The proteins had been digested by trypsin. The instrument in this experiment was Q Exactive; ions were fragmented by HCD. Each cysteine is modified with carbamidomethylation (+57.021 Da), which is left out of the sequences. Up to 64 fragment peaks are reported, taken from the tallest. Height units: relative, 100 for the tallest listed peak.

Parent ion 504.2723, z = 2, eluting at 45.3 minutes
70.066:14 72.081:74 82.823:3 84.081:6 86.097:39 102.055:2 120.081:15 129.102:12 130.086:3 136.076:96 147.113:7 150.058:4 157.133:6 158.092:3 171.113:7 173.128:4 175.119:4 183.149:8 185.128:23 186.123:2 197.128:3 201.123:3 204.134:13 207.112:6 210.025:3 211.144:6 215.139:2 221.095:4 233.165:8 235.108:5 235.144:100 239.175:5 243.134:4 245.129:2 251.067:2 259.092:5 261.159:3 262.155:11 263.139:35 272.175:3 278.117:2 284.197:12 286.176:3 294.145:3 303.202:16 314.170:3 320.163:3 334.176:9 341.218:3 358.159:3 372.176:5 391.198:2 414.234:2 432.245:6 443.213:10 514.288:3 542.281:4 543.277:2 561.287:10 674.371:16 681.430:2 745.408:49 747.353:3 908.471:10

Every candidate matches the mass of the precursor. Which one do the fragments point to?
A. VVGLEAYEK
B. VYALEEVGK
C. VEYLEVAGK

Answer: B

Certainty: secure
Annotation:
235.144 → a(2)
136.076 → imm Y
72.081 → imm V
745.408 → y(7)
86.097 → imm L/I
263.139 → b(2)
185.128 → AL internal
303.202 → y(3)
674.371 → y(6)
204.134 → y(2)
129.102 → y(1)-H2O
443.213 → ALEE internal
561.287 → y(5)
908.471 → y(8)
334.176 → b(3)
147.113 → y(1)
84.081 → imm K-NH3
207.112 → YA-CO internal
432.245 → y(4)
157.133 → AL-CO internal
259.092 → EE internal
372.176 → LEE internal
235.108 → YA internal
243.134 → LE internal
286.176 → y(3)-NH3
314.170 → ALE internal
358.159 → EEV internal
130.086 → y(1)-NH3
414.234 → y(4)-H2O
245.129 → b(2)-H2O
186.123 → y(2)-H2O
102.055 → imm E
215.139 → LE-CO internal
543.277 → y(5)-H2O